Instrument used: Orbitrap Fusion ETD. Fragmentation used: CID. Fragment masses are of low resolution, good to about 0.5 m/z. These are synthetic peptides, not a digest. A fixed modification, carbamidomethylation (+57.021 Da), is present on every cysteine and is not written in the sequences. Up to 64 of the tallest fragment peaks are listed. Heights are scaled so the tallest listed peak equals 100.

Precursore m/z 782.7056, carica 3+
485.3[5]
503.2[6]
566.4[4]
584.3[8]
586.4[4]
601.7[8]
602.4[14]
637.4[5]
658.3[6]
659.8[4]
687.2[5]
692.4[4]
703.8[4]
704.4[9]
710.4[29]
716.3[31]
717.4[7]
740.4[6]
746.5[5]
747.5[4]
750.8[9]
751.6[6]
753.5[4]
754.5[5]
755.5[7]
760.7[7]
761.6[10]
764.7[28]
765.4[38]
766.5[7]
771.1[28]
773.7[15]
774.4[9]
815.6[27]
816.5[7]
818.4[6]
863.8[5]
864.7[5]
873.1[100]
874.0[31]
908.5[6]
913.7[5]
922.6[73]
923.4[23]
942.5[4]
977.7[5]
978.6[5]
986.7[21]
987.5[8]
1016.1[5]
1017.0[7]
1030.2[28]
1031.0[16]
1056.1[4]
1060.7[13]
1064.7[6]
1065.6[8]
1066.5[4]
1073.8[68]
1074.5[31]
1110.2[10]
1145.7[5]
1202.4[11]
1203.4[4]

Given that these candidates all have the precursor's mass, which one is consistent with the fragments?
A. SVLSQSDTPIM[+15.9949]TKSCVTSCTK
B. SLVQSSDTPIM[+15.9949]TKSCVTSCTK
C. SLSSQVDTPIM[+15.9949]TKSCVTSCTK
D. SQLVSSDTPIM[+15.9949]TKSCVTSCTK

Option C: SLSSQVDTPIM[+15.9949]TKSCVTSCTK.

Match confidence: confident, 99%
Interpreted peaks:
| m/z | ion |
|---|---|
| 942.5 | y8 |
| 586.4 | y10²⁺ |
| 659.8 | y11²⁺ |
| 764.7 | y13²⁺ |
| 815.6 | y14²⁺ |
| 873.1 | y15²⁺ |
| 922.6 | y16²⁺ |
| 986.7 | y17²⁺ |
| 1030.2 | y18²⁺ |
| 1073.8 | y19²⁺ |
| 503.2 | b5 |
| 602.4 | b6 |
| 818.4 | b8 |
| 746.5 | b14²⁺ |
| 584.3 | b6-H2O |
| 716.3 | y12²⁺ or y19³⁺ |